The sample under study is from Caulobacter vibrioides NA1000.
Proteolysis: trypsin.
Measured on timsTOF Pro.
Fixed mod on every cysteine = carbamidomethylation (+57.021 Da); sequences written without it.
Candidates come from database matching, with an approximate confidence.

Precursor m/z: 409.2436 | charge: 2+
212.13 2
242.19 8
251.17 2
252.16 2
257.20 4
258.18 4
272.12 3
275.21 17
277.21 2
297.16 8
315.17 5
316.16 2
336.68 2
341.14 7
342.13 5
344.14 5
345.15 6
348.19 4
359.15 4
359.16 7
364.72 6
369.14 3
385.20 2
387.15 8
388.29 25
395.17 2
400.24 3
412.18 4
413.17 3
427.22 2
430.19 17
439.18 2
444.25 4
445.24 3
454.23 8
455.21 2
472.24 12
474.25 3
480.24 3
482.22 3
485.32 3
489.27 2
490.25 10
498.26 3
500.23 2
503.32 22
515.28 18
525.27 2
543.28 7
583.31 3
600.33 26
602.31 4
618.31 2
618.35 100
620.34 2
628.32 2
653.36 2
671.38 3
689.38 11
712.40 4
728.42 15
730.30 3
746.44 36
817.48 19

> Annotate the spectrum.
275.21 y2, 388.29 y3, 503.32 y4, 252.16 y4(2+), 618.35 y5, 746.44 y6, 315.17 b3, 430.19 b4, 543.28 b5, 671.38 b6, 257.20 y2-H2O, 258.18 y2-NH3, 485.32 y4-H2O, 600.33 y5-H2O, 728.42 y6-H2O, 364.72 y6-H2O(2+), 297.16 b3-H2O, 412.18 b4-H2O, 413.17 b4-NH3, 525.27 b5-H2O, 653.36 b6-H2O, 515.28 a5, 400.24 precursor-H2O(2+), 817.48 precursor, 242.19 internal LK, 344.14 internal DDL, 472.24 internal KDDL

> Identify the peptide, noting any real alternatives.
AKDDLKK (99%)

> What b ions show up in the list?
b3, b4, b5 and b6.